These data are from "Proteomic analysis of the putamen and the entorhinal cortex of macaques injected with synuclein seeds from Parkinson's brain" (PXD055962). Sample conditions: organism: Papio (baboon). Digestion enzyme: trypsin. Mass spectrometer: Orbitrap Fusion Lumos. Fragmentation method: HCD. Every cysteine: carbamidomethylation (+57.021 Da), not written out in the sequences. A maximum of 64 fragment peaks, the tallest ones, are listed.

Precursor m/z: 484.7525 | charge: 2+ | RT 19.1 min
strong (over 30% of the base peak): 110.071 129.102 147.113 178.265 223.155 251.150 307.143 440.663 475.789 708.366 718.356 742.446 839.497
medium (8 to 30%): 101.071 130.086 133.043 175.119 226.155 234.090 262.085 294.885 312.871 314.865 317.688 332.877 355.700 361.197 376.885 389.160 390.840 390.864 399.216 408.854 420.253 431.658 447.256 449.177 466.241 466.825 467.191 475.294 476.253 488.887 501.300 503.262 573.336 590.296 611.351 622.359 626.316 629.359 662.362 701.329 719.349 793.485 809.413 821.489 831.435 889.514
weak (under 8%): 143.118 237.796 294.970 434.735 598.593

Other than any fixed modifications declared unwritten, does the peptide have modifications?
No reportable modification.

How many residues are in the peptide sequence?
Residues: 8.

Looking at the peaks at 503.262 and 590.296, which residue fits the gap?
Gap of 87.034 observed, consistent with residue mass 87.032 for serine (S).

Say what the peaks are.
y1 = 147.113 | y2 = 307.143 | y4 = 503.262 | y5 = 590.296 | y6 = 718.356 | y7 = 831.435 | b2 = 251.150 | b4 = 466.241 | b6 = 662.362 | y1-H2O = 129.102 | y1-NH3 = 130.086 | y6-NH3 = 701.329 | b3-H2O = 361.197 | a2 = 223.155 | Q immonium = 101.071 | H immonium = 110.071 | C(cam) immonium = 133.043

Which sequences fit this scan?
1) HLQSPVCK (high, 99%)
Probable co-eluting peptide: KPIQSGPLK [z=2] - b2 = 226.155 | y5 = 501.300 | b6 = 611.351 | y6 = 629.359 | y7 = 742.446 | b8 = 821.489 | y8 = 839.497